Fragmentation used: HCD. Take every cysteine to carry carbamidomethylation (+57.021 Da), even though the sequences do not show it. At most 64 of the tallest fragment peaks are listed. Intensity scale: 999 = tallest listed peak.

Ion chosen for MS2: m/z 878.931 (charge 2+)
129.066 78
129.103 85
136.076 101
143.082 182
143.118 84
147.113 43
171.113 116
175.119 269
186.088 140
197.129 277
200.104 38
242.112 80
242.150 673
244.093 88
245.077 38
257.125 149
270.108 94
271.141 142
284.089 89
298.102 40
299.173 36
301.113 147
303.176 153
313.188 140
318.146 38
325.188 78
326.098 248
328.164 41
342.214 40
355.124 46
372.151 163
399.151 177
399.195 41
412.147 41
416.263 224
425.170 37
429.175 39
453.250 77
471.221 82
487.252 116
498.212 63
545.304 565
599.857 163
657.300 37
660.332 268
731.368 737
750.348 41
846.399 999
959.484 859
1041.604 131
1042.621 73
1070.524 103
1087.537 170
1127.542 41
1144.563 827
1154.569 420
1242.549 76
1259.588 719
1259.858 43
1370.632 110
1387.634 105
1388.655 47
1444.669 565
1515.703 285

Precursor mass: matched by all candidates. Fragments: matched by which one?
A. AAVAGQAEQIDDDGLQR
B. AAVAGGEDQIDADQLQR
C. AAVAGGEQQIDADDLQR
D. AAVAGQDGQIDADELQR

D. Looking at matched b and y ions, we get 10 for A, 9 for B, 9 for C and 17 for D.

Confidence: 99%
Annotation:
- internal-AG, 129.066
- b2+, 143.082
- internal-AV-CO, 143.118
- internal-AV, 171.113
- y1+, 175.119
- internal-GQ, 186.088
- b3+, 242.150
- internal-QD, 244.093
- internal-DE, 245.077
- internal-AGQ, 257.125
- internal-GQI, 299.173
- internal-GQD, 301.113
- y2+, 303.176
- b4+, 313.188
- internal-AGQD, 372.151
- y3+, 416.263
- internal-QDGQ, 429.175
- y4+, 545.304
- y5+, 660.332
- y6+, 731.368
- y7+, 846.399
- y8+, 959.484
- y9+, 1087.537
- y10-NH3+, 1127.542
- y10+, 1144.563
- y11-NH3+, 1242.549
- y11+, 1259.588
- y12-NH3+, 1370.632
- y12+, 1387.634
- y13+, 1444.669
- y14+, 1515.703